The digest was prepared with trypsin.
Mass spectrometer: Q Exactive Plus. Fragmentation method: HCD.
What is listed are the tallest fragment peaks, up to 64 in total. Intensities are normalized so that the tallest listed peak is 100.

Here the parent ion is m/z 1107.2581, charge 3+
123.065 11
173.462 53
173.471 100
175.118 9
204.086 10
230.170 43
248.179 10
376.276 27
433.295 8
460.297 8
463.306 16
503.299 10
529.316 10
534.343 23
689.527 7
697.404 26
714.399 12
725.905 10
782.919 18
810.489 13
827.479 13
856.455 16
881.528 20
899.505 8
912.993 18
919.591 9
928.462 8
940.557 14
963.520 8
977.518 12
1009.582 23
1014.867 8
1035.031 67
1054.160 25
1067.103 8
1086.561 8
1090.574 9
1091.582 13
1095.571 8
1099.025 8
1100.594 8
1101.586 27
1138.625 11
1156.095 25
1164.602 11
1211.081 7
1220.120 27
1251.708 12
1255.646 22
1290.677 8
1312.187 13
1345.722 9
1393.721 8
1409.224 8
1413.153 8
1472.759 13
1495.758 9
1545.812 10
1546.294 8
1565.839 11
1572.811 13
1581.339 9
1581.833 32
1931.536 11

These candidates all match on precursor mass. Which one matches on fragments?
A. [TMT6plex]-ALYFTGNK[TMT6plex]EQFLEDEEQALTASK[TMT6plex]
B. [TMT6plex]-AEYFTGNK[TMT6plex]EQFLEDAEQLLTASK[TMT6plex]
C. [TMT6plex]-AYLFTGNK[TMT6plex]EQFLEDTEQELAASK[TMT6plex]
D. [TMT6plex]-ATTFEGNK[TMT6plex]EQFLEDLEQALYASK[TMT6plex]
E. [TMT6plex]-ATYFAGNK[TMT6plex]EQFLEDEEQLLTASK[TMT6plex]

D, which is [TMT6plex]-ATTFEGNK[TMT6plex]EQFLEDLEQALYASK[TMT6plex]. Tally of matched b and y ions: 5 for A, 6 for B, 5 for C, 24 for D and 5 for E.

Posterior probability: 99%
Fragment matches:
376.276,y1
463.306,y2
534.343,y3
697.404,y4
810.489,y5
881.528,y6
1009.582,y7
1138.625,y8
1251.708,y9
1495.758,y11
1409.224,y20 2+
503.299,b3
782.919,b10 2+
856.455,b11 2+
912.993,b12 2+
977.518,b13 2+
1035.031,b14 2+
1091.582,b15 2+
1156.095,b16 2+
1220.120,b17 2+
1255.646,b18 2+
1312.187,b19 2+
1393.721,b20 2+
1472.759,b22 2+
1101.586,p-NH3 3+
230.170,cleaved tag